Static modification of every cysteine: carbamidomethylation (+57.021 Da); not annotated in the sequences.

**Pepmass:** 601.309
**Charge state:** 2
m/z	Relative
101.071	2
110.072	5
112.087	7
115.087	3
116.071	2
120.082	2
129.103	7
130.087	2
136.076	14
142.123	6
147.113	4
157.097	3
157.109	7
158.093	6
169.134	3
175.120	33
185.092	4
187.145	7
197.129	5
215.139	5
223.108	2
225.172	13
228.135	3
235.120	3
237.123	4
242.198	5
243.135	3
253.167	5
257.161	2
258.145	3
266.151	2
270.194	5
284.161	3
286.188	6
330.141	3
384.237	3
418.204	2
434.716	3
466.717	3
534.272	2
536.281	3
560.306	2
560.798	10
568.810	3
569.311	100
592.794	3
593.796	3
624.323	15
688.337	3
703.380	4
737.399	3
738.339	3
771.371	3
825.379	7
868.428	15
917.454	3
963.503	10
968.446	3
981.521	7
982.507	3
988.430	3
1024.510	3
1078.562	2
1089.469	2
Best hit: RLPM(+15.99)GVNAGDR
Probability correct: 90%
Modified residues: oxidation on M4; Intensity explained: 51%; Backbone bonds with an ion: 4 of 10; From protein: Chaperonin (NCU04334, Q7RX42); Neutral mass: 1200.603 Da
Marked peaks: {"569.311": "prec-CH4SO++", "175.120": "y1", "868.428": "y9-CH4SO", "963.503": "b10-CH4SO", "112.087": "immonium R-NH3", "157.109": "y1-H2O", "158.093": "y1-NH3", "270.194": "b2", "242.198": "a2", "253.167": "b2-NH3", "434.716": "y9-CH4SO++", "688.337": "y7", "330.141": "y3-NH3", "771.371": "y8-CH4SO", "466.717": "y9++", "592.794": "prec-NH3++", "418.204": "y4"}

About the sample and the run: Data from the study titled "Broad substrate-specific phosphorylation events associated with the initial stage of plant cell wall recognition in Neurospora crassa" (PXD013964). The sample was sourced from Neurospora crassa. Proteolytic enzyme: trypsin. Which instrument? Q Exactive.